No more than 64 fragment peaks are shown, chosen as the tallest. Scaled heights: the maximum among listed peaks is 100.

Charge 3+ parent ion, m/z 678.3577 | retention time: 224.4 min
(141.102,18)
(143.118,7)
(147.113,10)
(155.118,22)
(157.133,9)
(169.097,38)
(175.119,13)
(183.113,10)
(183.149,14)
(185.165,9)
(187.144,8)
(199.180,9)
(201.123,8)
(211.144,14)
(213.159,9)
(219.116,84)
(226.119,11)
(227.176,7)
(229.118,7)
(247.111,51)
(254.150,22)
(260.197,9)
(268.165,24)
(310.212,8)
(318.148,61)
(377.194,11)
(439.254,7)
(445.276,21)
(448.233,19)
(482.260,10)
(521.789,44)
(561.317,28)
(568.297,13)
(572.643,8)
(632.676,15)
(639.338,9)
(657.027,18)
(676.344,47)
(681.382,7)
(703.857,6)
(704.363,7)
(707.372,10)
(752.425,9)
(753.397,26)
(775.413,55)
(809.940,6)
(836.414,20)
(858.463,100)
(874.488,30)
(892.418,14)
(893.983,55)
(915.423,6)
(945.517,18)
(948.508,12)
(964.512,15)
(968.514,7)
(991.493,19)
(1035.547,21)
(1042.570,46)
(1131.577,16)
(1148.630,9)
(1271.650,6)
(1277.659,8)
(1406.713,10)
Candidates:
1. M[Oxidation]VAPIVEEIAKEFDGQIK [0.99]
Modified residues: oxidation on M1
Mass error: -1.9 ppm
Share of listed intensity explained: 60%
Bond coverage: 14 of 17
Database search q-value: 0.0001
Observed mass: 2032.051 Da
Order not shown by the fragments: M1-V2, F13-D14, G15-Q16
Matched peaks: 858.463 -> y15++, 219.116 -> a2, 318.148 -> b3, 893.983 -> y16++, 247.111 -> b2, 169.097 -> int(AP), 753.397 -> y13++, 268.165 -> int(VAP), 254.150 -> b3-CH4SO, 445.276 -> y4, 1035.547 -> y9, 836.414 -> y7, 141.102 -> int(AP-CO), 657.027 -> prec-CH4SO+++, 964.512 -> y8, 211.144 -> int(PI), 183.149 -> int(PI-CO), 568.297 -> int(PIVEE), 147.113 -> y1, 707.372 -> y6, 183.113 -> b2-CH4SO, 1406.713 -> y12, 213.159 -> int(IV), 185.165 -> int(IV-CO), 639.338 -> y11++, 1148.630 -> y10, 260.197 -> y2, 310.212 -> int(PIV), 572.643 -> y15+++, 201.123 -> int(VE-CO), 439.254 -> int(PIVE), 229.118 -> int(VE), 681.382 -> int(PIVEEI), 704.363 -> y12++ M+1, 809.940 -> y14++, 703.857 -> y12++

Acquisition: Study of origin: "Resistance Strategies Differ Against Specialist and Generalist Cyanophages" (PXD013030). Sample conditions: organism: Synechococcus; treatment: cyanophage infection. Enzymatic digestion was performed using trypsin. Instrument used: Q Exactive. Fragmentation used: HCD.